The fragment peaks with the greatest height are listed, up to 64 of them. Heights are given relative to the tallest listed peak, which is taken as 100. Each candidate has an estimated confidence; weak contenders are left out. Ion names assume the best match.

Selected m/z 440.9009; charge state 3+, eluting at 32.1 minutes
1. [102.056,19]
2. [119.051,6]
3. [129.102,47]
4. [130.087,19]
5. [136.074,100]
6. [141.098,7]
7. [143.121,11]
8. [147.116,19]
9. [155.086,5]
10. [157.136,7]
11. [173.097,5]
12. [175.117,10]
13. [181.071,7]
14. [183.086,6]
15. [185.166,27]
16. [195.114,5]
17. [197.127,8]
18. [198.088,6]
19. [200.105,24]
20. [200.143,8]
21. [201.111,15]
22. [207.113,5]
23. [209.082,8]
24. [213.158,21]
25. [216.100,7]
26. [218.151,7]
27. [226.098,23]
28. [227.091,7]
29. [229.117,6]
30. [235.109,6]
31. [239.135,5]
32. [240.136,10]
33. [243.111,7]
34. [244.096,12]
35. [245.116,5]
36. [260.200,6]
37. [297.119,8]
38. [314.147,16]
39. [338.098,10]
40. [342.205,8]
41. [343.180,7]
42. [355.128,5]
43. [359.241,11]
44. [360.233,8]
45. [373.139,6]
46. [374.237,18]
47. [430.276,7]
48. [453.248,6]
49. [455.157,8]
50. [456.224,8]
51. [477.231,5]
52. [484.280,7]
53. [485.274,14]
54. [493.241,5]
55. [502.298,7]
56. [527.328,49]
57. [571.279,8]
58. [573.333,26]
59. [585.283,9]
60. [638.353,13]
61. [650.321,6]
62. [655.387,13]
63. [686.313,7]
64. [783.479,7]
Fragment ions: 147.116 y1 +K; 260.200 y2 +I; 374.237 y3 +N; 502.298 y4 +Q; 573.333 y5 +A; 213.158 b2 +LV; 342.205 b3 +E; 585.283 b5 +NE; 129.102 y1-H2O; 130.087 y1-NH3; 485.274 y4-NH3; 185.166 a2; 314.147 AQN internal; 102.056 Imm-E; 136.074 Imm-Y
Best match: LVENEYAQNIK
Chance of being right: 0.90
Precursor error: +6.6 ppm
Bond coverage: 8 of 10
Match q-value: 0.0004
Organism: Corynebacterium glutamicum
Observed mass: 1319.681 Da
Order taken from the database: L1-V2, N4-E5
Probable co-eluting peptide: TKYAEGIVDKQPAAIR, charge 4, m/z 440.75; its peaks: 175.117 y1; 359.241 y3; 430.276 y4; 527.328 y5; 655.387 y6; 783.479 y7

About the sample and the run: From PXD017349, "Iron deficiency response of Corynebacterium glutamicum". This sample is of Corynebacterium glutamicum ATCC 13032 origin. The study examines how the soil bacterium Corynebacterium glutamicum adjusts its proteome to iron limitation during growth in glucose minimal medium. Wild-type cells were grown with regular (36 µM) or low (1 µM) iron in biological triplicates, with technical replicates, and harvested in late exponential phase. They were analysed by shotgun nanoLC-MS/MS and SWATH-MS quantification. Sample details: strain: ATCC 13032; genotype: wild type; material: cells; medium: glucose minimal medium; time: late exponential phase; treatment: regular iron; dose: 36 µM iron. Enzyme used for proteolysis: trypsin. MS/MS acquired on TripleTOF 6600.